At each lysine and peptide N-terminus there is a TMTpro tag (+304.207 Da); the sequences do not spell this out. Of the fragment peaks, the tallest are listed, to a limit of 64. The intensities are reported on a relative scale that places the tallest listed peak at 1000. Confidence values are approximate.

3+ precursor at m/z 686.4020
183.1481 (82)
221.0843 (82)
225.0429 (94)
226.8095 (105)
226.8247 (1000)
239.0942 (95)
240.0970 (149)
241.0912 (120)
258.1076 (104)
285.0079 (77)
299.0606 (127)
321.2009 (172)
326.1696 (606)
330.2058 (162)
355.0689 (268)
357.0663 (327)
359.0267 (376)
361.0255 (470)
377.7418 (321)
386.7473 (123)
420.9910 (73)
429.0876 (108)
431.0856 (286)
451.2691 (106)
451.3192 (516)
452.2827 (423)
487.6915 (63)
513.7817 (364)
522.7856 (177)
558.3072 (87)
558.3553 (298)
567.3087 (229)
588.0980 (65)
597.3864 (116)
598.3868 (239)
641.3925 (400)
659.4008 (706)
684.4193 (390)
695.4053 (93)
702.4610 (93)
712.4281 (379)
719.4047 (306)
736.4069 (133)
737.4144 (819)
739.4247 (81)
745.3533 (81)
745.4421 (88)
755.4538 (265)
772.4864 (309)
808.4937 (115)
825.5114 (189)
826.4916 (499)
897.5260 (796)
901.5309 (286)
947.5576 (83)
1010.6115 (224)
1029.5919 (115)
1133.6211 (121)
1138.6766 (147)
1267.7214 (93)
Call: FPSTPLDAVLNFK [high]
Matched intensity: 26%; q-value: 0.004; Precursor neutral mass: 2056.184 Da; Order not fixed by the main ion series: P2-T4, P5-L6, D7-A8
Annotation:
ion	m/z
b4	737.41
int. PLD	326.17
y1	451.32
b1	452.28
y3	712.43
b4-H2O	719.40
y2	598.39
y4	825.51
b8	1133.62
y4-NH3	808.49
y3-NH3	695.41
b6	947.56

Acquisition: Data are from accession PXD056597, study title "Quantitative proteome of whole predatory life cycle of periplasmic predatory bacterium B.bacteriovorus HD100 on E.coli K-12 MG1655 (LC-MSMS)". This sample is of Bdellovibrio bacteriovorus HD100 origin. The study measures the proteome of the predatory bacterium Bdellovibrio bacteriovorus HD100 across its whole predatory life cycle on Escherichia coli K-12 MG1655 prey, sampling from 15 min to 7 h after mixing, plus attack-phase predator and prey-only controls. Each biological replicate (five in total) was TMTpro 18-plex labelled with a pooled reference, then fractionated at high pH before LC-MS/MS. Proteins were digested with trypsin. Instrument: Orbitrap Fusion Lumos.